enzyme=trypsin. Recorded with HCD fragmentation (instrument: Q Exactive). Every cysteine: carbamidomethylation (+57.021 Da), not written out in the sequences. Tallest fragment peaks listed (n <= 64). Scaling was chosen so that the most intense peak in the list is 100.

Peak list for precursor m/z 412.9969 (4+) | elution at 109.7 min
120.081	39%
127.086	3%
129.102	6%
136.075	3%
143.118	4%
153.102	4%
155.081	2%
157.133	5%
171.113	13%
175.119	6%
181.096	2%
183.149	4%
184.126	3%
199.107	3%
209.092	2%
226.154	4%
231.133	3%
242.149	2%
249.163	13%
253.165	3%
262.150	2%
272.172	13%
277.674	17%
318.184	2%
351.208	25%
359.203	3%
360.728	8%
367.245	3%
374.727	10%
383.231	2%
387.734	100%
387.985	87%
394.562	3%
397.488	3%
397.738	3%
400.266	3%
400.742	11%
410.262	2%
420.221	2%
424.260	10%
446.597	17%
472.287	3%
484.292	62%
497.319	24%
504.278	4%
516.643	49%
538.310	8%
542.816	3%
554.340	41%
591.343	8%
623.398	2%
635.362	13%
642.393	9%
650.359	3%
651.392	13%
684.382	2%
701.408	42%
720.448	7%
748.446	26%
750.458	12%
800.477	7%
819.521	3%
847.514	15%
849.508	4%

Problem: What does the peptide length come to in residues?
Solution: Its length is 16 residues.

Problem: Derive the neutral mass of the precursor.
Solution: That works out to 1647.958 Da: (m/z − 1.00728) × 4.

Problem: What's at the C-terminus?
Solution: Arginine, R.

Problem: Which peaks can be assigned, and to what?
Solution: 175.119 -> y1 +R; 272.172 -> y2 +P; 400.266 -> y3 +K; 497.319 -> y4 +P; 249.163 -> y4 2+; 554.340 -> y5 +G; 277.674 -> y5 2+; 701.408 -> y6 +F; 351.208 -> y6 2+; 800.477 -> y7 +V; 400.742 -> y7 2+; 542.816 -> y11 2+; 591.343 -> y12 2+ +P; 394.562 -> y12 3+; 446.597 -> y13 3+ +R; 484.292 -> y14 3+ +L; 516.643 -> y15 3+ +P; 387.734 -> y15 4+; 199.107 -> b2 +TP; 684.382 -> y6-NH3; 181.096 -> b2-H2O; 171.113 -> a2; 127.086 -> internal PG-CO; 155.081 -> internal PG; 226.154 -> internal PK; 367.245 -> internal PLR; 120.081 -> immonium F; 387.985 -> y15 4+ iso1

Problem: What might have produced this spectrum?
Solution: TPLRPGGGIVFGPKPR [0.99]